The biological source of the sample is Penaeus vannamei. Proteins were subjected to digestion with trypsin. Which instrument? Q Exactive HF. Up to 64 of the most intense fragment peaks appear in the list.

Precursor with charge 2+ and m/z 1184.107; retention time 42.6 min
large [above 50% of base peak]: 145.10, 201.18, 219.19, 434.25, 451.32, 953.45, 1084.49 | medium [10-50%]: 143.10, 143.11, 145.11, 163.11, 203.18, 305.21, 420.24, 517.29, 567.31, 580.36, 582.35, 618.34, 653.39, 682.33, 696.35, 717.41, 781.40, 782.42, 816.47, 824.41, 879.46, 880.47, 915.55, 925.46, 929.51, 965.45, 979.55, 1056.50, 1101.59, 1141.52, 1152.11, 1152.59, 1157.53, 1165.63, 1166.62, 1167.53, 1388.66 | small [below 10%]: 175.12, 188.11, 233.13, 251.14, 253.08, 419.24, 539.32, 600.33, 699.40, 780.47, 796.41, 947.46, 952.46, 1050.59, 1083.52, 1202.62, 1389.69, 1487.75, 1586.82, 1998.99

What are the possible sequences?
1. (itraq8)-EM(ox)TVVVADTGDFEAMK(itraq8) (0.98)

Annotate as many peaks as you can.
b1 = 434.25, y1 = 451.32, b2-CH4SO = 517.29, y2 = 582.35, b3-CH4SO = 618.34, y3 = 653.39, b3 = 682.33, b4-CH4SO = 717.41, b4 = 781.40, y4 = 782.42, b5-CH4SO = 816.47, b5 = 880.47, y5 = 929.51, b6 = 979.55, b7 = 1050.59, precursor-CH4SO(2+) = 1152.11, b8 = 1165.63, y8 = 1202.62, y10 = 1388.66, y11 = 1487.75, y12 = 1586.82

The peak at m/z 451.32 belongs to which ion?
The ion y1 accounts for m/z 451.32: the last residue (K), charge 1+.